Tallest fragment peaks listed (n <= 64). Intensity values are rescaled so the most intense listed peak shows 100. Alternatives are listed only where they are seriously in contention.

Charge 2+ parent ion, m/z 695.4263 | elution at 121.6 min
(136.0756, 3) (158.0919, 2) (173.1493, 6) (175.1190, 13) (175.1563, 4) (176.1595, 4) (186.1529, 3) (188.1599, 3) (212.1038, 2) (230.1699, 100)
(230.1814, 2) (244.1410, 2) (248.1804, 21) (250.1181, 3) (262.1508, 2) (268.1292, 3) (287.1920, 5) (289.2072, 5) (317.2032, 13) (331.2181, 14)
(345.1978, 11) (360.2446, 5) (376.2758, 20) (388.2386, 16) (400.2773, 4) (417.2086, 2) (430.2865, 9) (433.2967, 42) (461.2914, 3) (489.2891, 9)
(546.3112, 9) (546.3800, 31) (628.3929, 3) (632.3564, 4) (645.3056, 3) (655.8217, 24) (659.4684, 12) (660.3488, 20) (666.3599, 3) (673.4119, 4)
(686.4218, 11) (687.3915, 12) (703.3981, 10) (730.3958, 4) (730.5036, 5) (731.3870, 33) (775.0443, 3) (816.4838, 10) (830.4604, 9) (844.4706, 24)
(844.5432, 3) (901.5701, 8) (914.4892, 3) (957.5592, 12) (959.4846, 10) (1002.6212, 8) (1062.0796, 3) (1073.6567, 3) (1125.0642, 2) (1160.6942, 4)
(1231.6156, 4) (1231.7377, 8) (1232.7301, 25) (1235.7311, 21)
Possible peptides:
1) [+229.1629]-SATGNAILGK[+229.1629] (confident, 99%)
Modified residues: a TMT 6/10/11-plex tag on the N-terminus and a TMT 6/10/11-plex tag on K10
Calculated monoisotopic mass: 1388.8393 Da
Precursor mass error: -0.9 ppm
Matched intensity: 61%
Bond coverage: 9 of 9
Protein: GTPase IMAP family member 8 (GIMAP8, Q8ND71)
Position in protein: 24-33
Protein's organism: Homo sapiens
Neutral mass: 1388.838 Da
Order not shown by the fragments: none
Peak annotations: 230.1699: intact tag; 433.2967: y2+; 731.3870: b6+; 546.3800: y3+; 844.4706: b7+; 376.2758: y1+; 660.3488: b5+; 388.2386: b2+; 317.2032: b1+; 659.4684: y4+; 957.5592: b8+; 686.4218: precursor-H2O++; 703.3981: a6+; 816.4838: a7+; 546.3112: b4+; 489.2891: b3+; 1002.6212: y8+; 901.5701: y7+; 730.5036: y5+; 360.2446: a2+; 289.2072: a1+; 632.3564: a5+; 844.5432: y6+; 1073.6567: y9+; 461.2914: a3+

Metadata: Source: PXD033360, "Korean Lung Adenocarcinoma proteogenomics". The sample under study is from Homo sapiens. Recorded for this sample: material: lung tissue; clinical group: never-smoker lung adenocarcinoma without EGFR or ALK alteration; extract: tryptic peptides, high-pH reversed-phase fraction, global proteome; fraction: 13. Digestion: trypsin. Spectra were recorded on Q Exactive using HCD fragmentation.